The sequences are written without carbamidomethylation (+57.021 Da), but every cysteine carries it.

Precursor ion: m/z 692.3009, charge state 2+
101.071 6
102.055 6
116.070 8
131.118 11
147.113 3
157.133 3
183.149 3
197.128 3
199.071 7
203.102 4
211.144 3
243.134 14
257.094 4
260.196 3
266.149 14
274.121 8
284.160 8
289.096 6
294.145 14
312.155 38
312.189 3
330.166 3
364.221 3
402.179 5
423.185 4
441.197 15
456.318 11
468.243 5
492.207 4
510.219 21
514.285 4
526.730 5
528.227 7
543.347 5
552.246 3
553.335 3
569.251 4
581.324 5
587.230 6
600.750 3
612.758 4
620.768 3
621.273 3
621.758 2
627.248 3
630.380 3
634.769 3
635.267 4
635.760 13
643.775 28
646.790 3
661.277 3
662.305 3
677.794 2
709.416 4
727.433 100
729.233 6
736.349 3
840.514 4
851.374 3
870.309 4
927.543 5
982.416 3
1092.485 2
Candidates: {"ICQMDAIPITSP and a calcium ion in place of two protons (+37.947 Da), position not fixed by the fragments": "weak, 40%"}
Fragment matches:
- y1, 116.070
- b2, 274.121
- Q immonium, 101.071
- b3, 402.179
- b7, 870.309
- y2, 203.102
- y5, 514.285
- y8, 851.374
- y9, 982.416

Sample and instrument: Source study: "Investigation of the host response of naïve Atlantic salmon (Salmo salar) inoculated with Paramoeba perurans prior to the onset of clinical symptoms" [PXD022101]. The sample is from Salmo salar. Sample conditions: material: blood serum. Digestion protease: trypsin. The instrument in this experiment was Q Exactive; ions were fragmented by HCD.